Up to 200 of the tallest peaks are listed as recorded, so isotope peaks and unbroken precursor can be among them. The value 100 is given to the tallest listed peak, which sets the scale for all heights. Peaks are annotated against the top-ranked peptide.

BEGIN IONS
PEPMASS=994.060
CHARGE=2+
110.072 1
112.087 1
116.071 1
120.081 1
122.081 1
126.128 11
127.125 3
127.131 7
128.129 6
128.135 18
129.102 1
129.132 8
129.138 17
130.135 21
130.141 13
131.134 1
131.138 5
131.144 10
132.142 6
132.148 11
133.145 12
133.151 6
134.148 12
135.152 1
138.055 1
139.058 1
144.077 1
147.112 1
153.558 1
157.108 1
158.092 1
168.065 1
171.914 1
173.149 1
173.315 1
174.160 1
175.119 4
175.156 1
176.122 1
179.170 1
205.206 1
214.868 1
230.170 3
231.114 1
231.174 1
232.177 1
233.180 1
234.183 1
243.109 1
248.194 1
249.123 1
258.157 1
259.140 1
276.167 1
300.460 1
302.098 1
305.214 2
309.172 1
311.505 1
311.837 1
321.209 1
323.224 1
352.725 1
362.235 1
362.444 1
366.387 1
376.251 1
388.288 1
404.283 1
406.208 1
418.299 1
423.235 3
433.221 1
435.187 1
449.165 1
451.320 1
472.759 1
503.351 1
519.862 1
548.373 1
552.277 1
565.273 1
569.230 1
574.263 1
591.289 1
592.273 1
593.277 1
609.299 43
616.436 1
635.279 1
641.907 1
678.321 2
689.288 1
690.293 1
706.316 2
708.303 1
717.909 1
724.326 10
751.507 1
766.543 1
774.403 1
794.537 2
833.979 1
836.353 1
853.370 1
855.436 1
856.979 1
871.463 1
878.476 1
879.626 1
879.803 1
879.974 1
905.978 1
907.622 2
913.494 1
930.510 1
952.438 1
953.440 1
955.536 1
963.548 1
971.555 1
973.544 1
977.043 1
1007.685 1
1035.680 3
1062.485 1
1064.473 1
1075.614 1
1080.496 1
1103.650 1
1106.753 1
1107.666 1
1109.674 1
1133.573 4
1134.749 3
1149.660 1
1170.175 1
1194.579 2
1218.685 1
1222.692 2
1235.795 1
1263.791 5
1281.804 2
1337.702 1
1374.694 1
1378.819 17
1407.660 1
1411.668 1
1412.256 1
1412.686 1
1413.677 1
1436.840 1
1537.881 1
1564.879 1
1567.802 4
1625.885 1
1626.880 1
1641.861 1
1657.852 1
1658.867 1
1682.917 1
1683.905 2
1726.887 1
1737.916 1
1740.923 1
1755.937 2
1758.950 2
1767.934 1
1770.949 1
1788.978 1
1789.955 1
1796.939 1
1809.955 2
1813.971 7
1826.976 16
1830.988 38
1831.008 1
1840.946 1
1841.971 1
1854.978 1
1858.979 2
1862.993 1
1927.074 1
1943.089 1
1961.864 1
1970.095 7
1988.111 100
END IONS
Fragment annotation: [(175.12, "y1"), (276.17, "y2"), (423.24, "y3"), (552.28, "y4"), (609.30, "y5"), (724.33, "y6"), (853.37, "y7"), (952.44, "y8"), (1080.50, "y9"), (1625.89, "y11"), (362.24, "b1"), (794.54, "b2"), (907.62, "b3"), (1035.68, "b4"), (1134.75, "b5"), (1263.79, "b6"), (1378.82, "b7"), (1564.88, "b9"), (157.11, "y1-H2O"), (158.09, "y1-NH3"), (258.16, "y2-H2O"), (259.14, "y2-NH3"), (406.21, "y3-NH3"), (591.29, "y5-H2O"), (592.27, "y5-NH3"), (706.32, "y6-H2O"), (1062.49, "y9-H2O"), (766.54, "a2"), (879.63, "a3"), (1007.69, "a4"), (1106.75, "a5"), (1235.80, "a6"), (302.10, "int(EN(deam)G)"), (435.19, "int(GEFT)"), (449.17, "int(N(deam)GEF)"), (112.09, "R-NH3 immonium"), (120.08, "F immonium"), (305.21, "tag ion"), (126.13, "reporter ion"), (127.13, "reporter ion"), (127.13, "reporter ion"), (128.13, "reporter ion"), (128.14, "reporter ion"), (129.13, "reporter ion"), (129.14, "reporter ion"), (130.14, "reporter ion"), (130.14, "reporter ion"), (131.13, "reporter ion"), (131.14, "reporter ion"), (131.14, "reporter ion"), (132.14, "reporter ion"), (132.15, "reporter ion"), (133.15, "reporter ion"), (133.15, "reporter ion"), (134.15, "reporter ion"), (135.15, "reporter ion"), (176.12, "y1+i"), (1626.88, "y11+i")]
Sequences that fit:
1. (tmtpro)-GK(tmtpro)LQVEN(deam)GEFTR (0.99)
Modified residues: a TMTpro tag on the N-terminus, a TMTpro tag on K2 and deamidation on N7; Formula: C75[13C]14H145N19[15N]4O27; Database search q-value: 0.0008

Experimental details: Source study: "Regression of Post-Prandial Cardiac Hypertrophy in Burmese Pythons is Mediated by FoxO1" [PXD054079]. The sample was taken from Python bivittatus. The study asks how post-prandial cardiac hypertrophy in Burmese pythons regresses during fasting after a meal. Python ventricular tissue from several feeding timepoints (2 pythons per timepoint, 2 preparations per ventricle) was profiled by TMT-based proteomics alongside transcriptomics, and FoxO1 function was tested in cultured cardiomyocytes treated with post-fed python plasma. Recorded for this sample: material: heart ventricle tissue; mixed: pooled feeding timepoints (TMT multiplex). The sample was digested using trypsin. Analysis was carried out on Q Exactive HF-X. Processing: isotope clusters collapsed and converted to charge 1; other peaks left as measured.